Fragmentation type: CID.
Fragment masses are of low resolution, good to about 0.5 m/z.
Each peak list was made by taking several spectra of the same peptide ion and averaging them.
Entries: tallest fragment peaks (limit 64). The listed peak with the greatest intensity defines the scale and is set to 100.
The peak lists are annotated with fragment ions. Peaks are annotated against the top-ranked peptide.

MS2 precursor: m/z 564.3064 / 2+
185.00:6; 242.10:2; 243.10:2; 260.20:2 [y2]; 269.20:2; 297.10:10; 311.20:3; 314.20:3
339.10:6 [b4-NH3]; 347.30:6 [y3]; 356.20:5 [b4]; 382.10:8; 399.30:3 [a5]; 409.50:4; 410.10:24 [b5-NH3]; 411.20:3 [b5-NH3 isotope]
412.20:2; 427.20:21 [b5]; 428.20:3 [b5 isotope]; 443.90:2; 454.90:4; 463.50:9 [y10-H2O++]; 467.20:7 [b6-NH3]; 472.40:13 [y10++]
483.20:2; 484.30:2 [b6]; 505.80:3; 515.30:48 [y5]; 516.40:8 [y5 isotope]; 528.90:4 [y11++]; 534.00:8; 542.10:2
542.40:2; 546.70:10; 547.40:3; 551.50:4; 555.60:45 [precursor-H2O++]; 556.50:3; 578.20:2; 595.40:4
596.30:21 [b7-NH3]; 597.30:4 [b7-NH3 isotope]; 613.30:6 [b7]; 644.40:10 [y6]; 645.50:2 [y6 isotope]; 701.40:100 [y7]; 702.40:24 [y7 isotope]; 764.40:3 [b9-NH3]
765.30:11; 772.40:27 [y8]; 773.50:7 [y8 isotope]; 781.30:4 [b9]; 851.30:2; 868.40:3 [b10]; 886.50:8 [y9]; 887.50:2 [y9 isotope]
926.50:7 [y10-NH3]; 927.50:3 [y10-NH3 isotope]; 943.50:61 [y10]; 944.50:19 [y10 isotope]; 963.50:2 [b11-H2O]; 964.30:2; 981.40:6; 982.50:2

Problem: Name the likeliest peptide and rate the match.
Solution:
#1 AIGNAGEPASIK (prob. 0.99)

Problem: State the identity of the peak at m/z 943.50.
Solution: That peak, m/z 943.50, is y10: the last 10 residues (GNAGEPASIK), charge 1+.

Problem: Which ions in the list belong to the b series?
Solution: b4, b5, b6, b7, b9 and b10.

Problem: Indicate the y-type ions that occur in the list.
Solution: y2, y3, y5, y6, y7, y8, y9, y10 and y11.